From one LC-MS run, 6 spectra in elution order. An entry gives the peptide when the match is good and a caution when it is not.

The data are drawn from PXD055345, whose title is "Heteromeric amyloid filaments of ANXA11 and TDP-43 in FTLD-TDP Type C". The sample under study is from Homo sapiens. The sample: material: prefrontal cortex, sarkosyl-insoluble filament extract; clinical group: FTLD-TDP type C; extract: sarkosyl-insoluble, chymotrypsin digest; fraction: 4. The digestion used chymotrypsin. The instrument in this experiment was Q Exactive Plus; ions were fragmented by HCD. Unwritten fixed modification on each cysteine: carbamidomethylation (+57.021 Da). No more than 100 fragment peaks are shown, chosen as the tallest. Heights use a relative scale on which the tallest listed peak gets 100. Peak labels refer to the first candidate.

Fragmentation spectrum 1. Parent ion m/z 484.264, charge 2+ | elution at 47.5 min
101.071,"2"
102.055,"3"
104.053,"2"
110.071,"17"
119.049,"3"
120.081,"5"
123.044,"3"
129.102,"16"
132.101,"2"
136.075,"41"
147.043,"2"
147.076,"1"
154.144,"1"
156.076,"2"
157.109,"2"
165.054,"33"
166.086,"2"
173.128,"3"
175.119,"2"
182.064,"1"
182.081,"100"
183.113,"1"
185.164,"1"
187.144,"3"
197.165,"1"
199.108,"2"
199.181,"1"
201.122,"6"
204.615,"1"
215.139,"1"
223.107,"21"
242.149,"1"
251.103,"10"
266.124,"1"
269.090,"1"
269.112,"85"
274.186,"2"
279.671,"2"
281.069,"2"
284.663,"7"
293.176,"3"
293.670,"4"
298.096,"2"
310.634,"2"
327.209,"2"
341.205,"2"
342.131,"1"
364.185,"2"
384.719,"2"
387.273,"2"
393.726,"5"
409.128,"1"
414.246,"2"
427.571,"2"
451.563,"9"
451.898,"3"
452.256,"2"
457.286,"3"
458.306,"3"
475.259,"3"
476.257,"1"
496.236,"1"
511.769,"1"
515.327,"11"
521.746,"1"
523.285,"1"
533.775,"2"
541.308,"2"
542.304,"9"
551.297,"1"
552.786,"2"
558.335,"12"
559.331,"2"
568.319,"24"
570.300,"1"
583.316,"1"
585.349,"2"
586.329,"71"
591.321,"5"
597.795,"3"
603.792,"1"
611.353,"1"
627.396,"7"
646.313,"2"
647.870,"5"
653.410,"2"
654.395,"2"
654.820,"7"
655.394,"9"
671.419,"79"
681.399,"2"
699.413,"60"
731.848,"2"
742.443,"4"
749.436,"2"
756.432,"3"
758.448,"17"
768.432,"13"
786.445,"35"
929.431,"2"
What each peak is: 136.08 is imm(Y) | 173.13 is internal IS-CO | 182.08 is y1 | 183.11 is internal IS-H2O | 187.14 is internal TI-CO | 201.12 is internal IS | 215.14 is internal TI | 251.10 is y2-H2O | 269.11 is y2 | 284.66 is b6-H2O++ | 293.67 is b6++ | 327.21 is b3 | 341.21 is b7-H2O++ | 364.19 is y3-H2O | 384.72 is b8-H2O++ | 393.73 is b8++ | 414.25 is b4 | 475.26 is prec-H2O++ | 558.34 is a6 | 568.32 is b6-H2O | 586.33 is b6 | 671.42 is a7 | 681.40 is b7-H2O | 699.41 is b7 | 758.45 is a8 | 768.43 is b8-H2O | 786.45 is b8
Proposed sequence: RLGSATISY
Estimated probability: 90%
Mods: none
Bond coverage: 5 of 8
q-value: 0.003
Precursor neutral mass: 966.513 Da

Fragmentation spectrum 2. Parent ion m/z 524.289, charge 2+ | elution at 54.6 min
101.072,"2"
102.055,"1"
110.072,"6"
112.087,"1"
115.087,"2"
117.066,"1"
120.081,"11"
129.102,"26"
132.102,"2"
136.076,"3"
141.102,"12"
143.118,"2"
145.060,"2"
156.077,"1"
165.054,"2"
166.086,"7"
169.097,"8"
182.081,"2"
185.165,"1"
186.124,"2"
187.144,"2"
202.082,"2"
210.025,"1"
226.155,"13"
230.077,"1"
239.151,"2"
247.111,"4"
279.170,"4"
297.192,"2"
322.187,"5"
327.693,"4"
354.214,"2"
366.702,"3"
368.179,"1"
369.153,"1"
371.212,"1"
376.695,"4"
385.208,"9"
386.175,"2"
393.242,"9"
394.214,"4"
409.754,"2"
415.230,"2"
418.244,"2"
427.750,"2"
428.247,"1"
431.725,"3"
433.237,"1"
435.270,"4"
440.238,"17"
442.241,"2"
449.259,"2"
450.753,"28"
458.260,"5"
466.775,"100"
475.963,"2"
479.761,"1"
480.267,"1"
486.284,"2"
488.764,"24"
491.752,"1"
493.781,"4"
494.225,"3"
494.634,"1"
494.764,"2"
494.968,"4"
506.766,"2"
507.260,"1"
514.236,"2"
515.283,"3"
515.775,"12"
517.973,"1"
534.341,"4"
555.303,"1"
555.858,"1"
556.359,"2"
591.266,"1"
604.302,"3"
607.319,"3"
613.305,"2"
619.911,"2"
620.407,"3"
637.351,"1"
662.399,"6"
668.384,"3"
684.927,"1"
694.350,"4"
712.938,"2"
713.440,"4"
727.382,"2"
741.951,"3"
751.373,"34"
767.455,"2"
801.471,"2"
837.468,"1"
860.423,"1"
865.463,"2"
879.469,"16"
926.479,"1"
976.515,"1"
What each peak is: no assignments
Proposed sequence: unassigned
Precursor neutral mass: 1046.563 Da

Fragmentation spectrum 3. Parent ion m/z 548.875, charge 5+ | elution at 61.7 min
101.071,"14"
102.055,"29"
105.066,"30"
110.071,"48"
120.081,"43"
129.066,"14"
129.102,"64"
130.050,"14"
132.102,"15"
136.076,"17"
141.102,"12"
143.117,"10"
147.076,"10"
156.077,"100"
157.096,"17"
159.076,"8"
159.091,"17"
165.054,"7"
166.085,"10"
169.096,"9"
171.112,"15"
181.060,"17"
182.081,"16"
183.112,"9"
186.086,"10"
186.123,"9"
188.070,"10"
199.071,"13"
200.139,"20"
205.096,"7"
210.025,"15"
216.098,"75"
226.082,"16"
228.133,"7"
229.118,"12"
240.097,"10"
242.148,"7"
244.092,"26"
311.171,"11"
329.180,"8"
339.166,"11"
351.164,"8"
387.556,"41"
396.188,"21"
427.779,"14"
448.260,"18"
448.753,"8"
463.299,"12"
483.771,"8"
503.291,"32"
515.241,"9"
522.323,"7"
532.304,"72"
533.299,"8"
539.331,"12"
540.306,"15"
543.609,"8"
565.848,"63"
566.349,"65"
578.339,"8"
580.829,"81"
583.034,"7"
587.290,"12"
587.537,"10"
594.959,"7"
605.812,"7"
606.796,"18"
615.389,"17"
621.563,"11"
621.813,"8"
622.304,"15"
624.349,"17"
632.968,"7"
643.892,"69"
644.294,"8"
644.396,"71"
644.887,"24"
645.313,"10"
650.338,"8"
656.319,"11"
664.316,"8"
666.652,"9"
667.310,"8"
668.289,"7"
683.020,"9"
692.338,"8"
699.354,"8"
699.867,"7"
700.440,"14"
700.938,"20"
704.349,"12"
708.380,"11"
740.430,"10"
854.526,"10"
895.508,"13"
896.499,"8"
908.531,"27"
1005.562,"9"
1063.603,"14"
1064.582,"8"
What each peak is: no assignments
Proposed sequence: not identified
Precursor neutral mass: 2739.339 Da

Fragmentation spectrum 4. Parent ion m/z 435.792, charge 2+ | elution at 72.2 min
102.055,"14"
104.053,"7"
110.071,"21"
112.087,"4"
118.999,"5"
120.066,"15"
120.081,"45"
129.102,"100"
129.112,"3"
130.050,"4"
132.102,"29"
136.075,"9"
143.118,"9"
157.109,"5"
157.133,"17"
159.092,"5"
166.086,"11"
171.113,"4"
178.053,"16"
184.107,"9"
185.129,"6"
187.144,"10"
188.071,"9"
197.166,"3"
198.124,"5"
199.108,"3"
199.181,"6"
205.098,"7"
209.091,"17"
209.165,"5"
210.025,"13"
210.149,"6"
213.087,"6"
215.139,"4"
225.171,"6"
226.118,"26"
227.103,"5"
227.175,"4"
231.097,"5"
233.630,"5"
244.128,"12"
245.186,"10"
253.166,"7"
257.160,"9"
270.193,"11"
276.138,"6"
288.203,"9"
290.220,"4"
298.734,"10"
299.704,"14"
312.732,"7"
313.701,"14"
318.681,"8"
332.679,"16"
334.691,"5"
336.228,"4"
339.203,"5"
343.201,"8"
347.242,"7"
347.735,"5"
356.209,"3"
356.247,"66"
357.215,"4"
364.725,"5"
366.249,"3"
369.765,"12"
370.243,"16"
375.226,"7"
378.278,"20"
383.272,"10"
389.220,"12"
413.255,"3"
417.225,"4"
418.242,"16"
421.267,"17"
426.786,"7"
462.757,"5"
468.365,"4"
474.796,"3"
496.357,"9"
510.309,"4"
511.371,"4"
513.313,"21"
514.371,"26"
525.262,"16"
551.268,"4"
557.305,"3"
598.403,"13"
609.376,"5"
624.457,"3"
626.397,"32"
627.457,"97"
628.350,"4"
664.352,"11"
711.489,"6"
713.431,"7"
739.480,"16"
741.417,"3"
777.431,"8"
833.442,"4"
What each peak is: 112.09 is imm(R-NH3) | 129.11 is imm(R) | 132.10 is y1 | 226.12 is b2-H2O | 227.10 is b2-NH3 | 227.18 is y2-H2O | 244.13 is b2 | 245.19 is y2 | 257.16 is b4++ | 313.70 is b5++ | 339.20 is b3-H2O | 357.22 is b3 | 369.77 is y6-NH3++ | 370.24 is b6++ | 378.28 is y6++ | 426.79 is prec-H2O++ | 496.36 is y4-H2O | 511.37 is internal KIRI | 513.31 is b4 | 514.37 is y4 | 598.40 is a5 | 609.38 is b5-NH3 | 626.40 is b5 | 627.46 is y5 | 711.49 is a6 | 739.48 is b6
Proposed sequence: DKIRIIL
Estimated probability: 90%
Mods: none
Bond coverage: 6 of 6
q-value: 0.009
Precursor neutral mass: 869.569 Da

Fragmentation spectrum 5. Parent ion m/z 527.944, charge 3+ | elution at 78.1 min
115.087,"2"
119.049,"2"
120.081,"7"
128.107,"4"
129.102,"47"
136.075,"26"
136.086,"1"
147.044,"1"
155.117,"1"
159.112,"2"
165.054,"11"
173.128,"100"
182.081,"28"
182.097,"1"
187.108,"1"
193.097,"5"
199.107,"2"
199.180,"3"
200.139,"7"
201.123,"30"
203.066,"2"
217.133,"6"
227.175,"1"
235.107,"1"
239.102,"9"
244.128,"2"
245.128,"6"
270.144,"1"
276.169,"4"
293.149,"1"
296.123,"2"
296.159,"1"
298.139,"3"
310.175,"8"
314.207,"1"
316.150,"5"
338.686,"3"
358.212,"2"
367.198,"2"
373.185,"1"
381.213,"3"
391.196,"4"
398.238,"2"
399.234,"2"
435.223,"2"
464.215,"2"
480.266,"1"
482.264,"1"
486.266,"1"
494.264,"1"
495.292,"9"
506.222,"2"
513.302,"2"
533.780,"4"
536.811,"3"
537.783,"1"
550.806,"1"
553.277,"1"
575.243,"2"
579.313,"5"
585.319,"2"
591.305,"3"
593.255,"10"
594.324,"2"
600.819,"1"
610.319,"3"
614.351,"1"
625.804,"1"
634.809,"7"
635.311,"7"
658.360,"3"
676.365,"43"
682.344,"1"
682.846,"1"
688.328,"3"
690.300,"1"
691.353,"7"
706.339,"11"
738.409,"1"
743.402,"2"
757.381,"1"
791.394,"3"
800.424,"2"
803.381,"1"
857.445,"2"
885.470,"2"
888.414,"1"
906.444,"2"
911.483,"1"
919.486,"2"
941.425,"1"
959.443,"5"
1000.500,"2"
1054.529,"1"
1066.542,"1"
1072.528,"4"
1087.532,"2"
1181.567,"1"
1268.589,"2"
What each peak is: 120.08 is imm(F) | 136.08 is imm(Y) | 182.08 is y1 | 239.10 is y2 | 296.12 is y3 | 399.23 is b3 | 464.22 is y5-H2O | 486.27 is b4 | 494.26 is b8++ | 550.81 is b9++ | 585.32 is b10-H2O++ | 594.32 is b10++ | 743.40 is b6
Proposed sequence: RLESKEPFLSVGGY
Estimated probability: 99%
Mods: none
Bond coverage: 9 of 13
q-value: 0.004
Precursor neutral mass: 1580.810 Da
Probably mixed in: SLISDFKDPPTAKY, 3+, precursor 527.94. Ions: 201.12 is b2 | 310.18 is y2 | 314.21 is b3 | 381.21 is y3 | 579.31 is y5 | 676.37 is y6 | 791.39 is y7 | 919.49 is y8

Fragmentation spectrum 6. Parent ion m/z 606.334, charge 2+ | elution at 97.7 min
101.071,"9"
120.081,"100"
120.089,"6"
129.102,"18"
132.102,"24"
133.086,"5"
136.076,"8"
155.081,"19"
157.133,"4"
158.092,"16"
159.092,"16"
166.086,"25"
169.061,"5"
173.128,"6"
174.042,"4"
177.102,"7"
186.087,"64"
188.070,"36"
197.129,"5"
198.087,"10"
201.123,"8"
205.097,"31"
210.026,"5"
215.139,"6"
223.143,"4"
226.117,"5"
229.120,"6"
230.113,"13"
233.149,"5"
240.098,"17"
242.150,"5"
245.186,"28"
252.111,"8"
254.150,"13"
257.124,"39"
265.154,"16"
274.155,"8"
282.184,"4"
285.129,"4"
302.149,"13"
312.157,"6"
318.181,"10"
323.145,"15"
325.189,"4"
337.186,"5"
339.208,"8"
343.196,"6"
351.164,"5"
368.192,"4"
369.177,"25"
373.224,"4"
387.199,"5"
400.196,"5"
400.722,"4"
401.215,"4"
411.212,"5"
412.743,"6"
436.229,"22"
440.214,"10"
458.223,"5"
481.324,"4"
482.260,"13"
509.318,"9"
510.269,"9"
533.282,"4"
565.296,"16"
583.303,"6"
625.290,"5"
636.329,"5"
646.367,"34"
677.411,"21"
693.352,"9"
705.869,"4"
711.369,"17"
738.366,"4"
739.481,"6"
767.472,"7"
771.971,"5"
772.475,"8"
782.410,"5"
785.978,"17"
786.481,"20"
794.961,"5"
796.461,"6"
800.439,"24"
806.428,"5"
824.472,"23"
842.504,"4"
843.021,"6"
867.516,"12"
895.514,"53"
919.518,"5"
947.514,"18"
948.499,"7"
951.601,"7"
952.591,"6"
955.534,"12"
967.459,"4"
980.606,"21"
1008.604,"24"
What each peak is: 120.08 is imm(F) | 166.09 is y1 | 252.11 is b2 | 265.15 is y2 | 302.15 is internal PGF | 323.15 is b3 | 400.72 is b8++ | 401.22 is internal PGFV | 436.23 is b4 | 533.28 is b5 | 646.37 is b6 | 800.44 is b8 | 919.52 is a9 | 947.51 is b9
Proposed sequence: NHALPLPGFVF
Estimated probability: 98%
Mods: none
Bond coverage: 8 of 10
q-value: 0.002
Precursor neutral mass: 1210.653 Da